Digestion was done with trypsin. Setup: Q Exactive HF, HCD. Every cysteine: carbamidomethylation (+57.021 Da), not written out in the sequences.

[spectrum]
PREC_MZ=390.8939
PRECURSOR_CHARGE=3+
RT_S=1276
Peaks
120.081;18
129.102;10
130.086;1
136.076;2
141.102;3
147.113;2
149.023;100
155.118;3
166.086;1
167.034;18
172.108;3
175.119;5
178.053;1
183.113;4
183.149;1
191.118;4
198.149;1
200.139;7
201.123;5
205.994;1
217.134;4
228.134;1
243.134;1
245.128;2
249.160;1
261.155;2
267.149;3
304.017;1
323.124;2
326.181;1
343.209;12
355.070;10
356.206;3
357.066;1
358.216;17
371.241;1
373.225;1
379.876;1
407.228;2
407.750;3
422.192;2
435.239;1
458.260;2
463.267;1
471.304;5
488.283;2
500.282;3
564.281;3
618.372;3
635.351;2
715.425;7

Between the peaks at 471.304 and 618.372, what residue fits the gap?
They sit 147.068 apart, and that matches phenylalanine (F) (residue mass 147.068).

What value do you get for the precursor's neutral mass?
1169.660 Da, from (m/z − 1.00728) × 3.

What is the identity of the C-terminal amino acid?
Arginine, R.

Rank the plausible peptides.
NIEVPFKPAR [99%]

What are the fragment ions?
175.12 -> y1, 343.21 -> y3, 172.11 -> y3^2, 471.30 -> y4, 618.37 -> y5, 715.43 -> y6, 358.22 -> y6^2, 407.75 -> y7^2, 228.13 -> b2, 326.18 -> y3-NH3, 200.14 -> a2, 373.23 -> internal-PFK, 120.08 -> Imm-F

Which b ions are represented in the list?
b2.

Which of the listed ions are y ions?
y1, y3, y4, y5, y6 and y7.

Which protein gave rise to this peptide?
Cytoplasmic aconitate hydratase (ACO1, P21399), residues 73 to 82.